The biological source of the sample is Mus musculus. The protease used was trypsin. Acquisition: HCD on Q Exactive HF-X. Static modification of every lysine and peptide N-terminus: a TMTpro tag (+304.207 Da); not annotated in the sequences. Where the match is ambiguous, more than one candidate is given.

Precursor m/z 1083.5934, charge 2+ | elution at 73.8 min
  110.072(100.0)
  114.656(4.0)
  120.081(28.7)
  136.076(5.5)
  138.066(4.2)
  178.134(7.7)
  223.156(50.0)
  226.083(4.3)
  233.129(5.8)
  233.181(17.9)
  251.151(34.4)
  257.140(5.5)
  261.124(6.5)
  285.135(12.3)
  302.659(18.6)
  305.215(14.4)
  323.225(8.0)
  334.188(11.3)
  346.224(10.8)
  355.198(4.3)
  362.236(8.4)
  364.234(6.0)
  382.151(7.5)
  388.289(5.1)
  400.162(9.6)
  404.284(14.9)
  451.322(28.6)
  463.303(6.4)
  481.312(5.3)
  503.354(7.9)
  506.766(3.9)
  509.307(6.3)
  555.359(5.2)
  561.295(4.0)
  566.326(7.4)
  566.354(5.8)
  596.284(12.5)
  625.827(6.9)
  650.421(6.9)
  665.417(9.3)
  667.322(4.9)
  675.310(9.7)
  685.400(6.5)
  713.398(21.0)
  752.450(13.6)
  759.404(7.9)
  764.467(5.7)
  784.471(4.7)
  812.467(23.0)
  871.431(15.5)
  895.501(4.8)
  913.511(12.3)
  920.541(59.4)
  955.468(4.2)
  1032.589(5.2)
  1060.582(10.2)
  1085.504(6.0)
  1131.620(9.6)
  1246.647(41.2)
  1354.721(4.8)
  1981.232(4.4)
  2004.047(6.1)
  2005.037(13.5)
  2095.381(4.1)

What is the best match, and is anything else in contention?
{"GFGFVTFADPASVDK": "99%"}

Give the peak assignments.
F immonium = 120.081, cleaved tag = 305.215, internal PASV = 355.198, b1 = 362.236, y1 = 451.322, a2 = 481.312, b2 = 509.307, b3 = 566.326, y2 = 566.354, y3 = 665.417, a4 = 685.400, b4 = 713.398, y4 = 752.450, a5 = 784.471, b5 = 812.467, b6-H2O = 895.501, b6 = 913.511, y6 = 920.541, a7 = 1032.589, b7 = 1060.582, b8 = 1131.620, b9 = 1246.647, y10 = 1354.721

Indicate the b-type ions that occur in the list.
b1, b2, b3, b4, b5, b6, b7, b8 and b9.

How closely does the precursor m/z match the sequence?
Calc. m/z 1083.5900, error +3.2 ppm.

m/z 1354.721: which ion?
m/z 1354.721 is due to y10, that is, the last 10 residues (TFADPASVDK), charge 1+.